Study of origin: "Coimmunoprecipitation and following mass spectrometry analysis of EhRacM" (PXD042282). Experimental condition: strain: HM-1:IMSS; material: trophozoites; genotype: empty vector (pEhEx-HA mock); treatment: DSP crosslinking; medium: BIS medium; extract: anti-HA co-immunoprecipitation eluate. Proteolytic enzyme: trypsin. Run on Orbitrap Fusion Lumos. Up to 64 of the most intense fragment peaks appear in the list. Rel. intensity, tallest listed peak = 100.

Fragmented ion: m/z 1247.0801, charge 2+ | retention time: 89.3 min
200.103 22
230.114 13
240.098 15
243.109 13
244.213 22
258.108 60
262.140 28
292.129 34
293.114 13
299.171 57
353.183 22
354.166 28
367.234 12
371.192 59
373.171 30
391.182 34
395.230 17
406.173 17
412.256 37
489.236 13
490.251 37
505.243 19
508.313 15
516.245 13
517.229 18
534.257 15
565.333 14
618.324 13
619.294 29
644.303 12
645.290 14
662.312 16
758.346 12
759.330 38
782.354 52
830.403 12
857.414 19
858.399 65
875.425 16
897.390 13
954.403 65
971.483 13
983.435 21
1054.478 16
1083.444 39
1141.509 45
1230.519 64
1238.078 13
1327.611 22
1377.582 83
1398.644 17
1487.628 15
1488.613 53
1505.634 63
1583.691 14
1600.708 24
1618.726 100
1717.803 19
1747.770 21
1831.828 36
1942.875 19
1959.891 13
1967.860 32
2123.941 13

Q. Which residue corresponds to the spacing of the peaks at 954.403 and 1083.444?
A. The step is 129.041; glutamate (E) has residue mass 129.043 and matches it.

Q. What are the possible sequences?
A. QELYQNVIQFFEGDYEVEDK, 99%

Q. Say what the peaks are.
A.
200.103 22 unknown
230.114 13 a2
240.098 15 b2-H2O
243.109 13 QN internal
244.213 22 unknown
258.108 60 b2
262.140 28 y2
292.129 34 YQ internal
293.114 13 YE internal
299.171 57 unknown
353.183 22 b3-H2O
354.166 28 b3-NH3
367.234 12 unknown
371.192 59 b3
373.171 30 y3-H2O
391.182 34 y3
395.230 17 unknown
406.173 17 YQN internal
412.256 37 unknown
489.236 13 unknown
490.251 37 y4
505.243 19 YQNV internal
508.313 15 unknown
516.245 13 b4-H2O
517.229 18 b4-NH3
534.257 15 b4
565.333 14 unknown
618.324 13 unknown
619.294 29 y5
644.303 12 b5-H2O
645.290 14 b5-NH3
662.312 16 b5
758.346 12 b6-H2O
759.330 38 b6-NH3
782.354 52 y6
830.403 12 unknown
857.414 19 b7-H2O
858.399 65 b7-NH3
875.425 16 b7
897.390 13 y7
954.403 65 y8
971.483 13 b8-NH3
983.435 21 unknown
1054.478 16 unknown
1083.444 39 y9
1141.509 45 unknown
1230.519 64 y10
1238.078 13 precursor-H2O++
1327.611 22 unknown
1377.582 83 y11
1398.644 17 unknown
1487.628 15 y12-H2O
1488.613 53 y12-NH3
1505.634 63 y12
1583.691 14 unknown
1600.708 24 y13-H2O
1618.726 100 y13
1717.803 19 y14
1747.770 21 unknown
1831.828 36 y15
1942.875 19 y16-NH3
1959.891 13 y16
1967.860 32 unknown
2123.941 13 unknown
Probable co-eluting peptide: QAVIIGYFSDASVSAGQNSDATYK, 2+, precursor 1246.60. Ions: 200.103 b2; 299.171 b3; 412.256 b4; 1054.478 y10; 1141.509 y11; 1327.611 y13; 1398.644 y14; 1747.770 y17; 1967.860 y19